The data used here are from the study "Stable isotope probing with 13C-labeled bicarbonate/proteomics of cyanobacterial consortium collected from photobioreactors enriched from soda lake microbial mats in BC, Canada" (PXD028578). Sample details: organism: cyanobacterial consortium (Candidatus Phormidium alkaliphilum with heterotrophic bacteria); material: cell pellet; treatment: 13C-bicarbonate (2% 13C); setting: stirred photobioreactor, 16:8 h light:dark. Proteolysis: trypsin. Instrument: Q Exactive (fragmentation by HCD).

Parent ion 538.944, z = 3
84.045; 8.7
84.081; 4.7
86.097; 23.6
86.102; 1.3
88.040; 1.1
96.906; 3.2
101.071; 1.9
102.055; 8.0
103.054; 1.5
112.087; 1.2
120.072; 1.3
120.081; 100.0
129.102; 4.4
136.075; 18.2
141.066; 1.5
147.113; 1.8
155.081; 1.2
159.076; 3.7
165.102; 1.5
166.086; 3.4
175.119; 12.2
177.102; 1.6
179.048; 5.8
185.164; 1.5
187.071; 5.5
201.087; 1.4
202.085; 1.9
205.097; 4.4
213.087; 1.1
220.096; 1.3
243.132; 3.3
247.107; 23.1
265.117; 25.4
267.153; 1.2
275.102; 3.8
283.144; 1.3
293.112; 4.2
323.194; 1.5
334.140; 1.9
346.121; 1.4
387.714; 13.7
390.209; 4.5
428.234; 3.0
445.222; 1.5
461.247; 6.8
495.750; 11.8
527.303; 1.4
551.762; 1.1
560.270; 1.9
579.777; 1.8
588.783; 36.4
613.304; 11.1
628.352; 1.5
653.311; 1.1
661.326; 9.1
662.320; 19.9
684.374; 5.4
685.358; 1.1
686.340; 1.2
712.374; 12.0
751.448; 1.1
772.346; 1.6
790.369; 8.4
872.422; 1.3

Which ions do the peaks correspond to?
{"imm(L/I)": 86.097, "y1": 175.119, "b7": 712.374, "b6": 613.304, "y6": 661.326, "imm(E-H2O)": 84.045, "y7": 790.369, "imm(E)": 102.055, "y4": 461.247, "a7": 684.374, "y3": 390.209, "imm(Q)": 101.071, "imm(R-NH3)": 112.087, "b3-H2O": 267.153}

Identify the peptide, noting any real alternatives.
GRAEAQVLEAEASQR
Probability correct: 0.99

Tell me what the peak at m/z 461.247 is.
The signal at m/z 461.247 corresponds to y4, namely the last 4 residues (ASQR), charge 1+.

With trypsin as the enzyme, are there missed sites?
1, after R2.

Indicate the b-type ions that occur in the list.
b6 and b7.